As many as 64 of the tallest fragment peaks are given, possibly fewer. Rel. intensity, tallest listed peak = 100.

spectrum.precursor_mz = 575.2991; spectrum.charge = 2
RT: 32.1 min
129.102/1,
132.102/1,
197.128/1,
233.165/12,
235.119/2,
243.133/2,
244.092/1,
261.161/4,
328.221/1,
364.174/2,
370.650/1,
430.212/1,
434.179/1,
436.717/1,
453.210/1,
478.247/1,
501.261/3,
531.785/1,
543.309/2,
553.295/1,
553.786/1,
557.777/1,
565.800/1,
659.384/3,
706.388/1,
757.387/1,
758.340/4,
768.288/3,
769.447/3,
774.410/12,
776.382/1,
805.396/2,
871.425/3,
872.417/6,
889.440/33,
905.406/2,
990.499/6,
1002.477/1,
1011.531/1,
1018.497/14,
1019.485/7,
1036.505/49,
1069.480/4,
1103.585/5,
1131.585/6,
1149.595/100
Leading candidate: LFDDRKNEL [very high, 99%]
Molecular formula: C50H80N14O17
Theoretical neutral mass: 1148.5826 Da
Precursor error: +0.9 ppm
Matched intensity: 80%
Cleavages seen: 6 of 8
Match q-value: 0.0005
Organism: Homo sapiens
Order not shown by the fragments: R5-N7
Peak identities:
1149.60: precursor
1036.51: y8
889.44: b7
1018.50: b8
233.17: a2
774.41: y6
1019.49: y8-NH3
990.50: a8
872.42: b7-NH3
261.16: b2
659.38: y5
243.13: y2-H2O
436.72: b7-NH3++
244.09: internal-NE
132.10: y1

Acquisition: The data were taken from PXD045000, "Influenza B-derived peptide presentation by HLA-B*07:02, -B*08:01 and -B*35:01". This one is from Homo sapiens. Measurement was carried out with no protease digestion. The instrument was Q Exactive.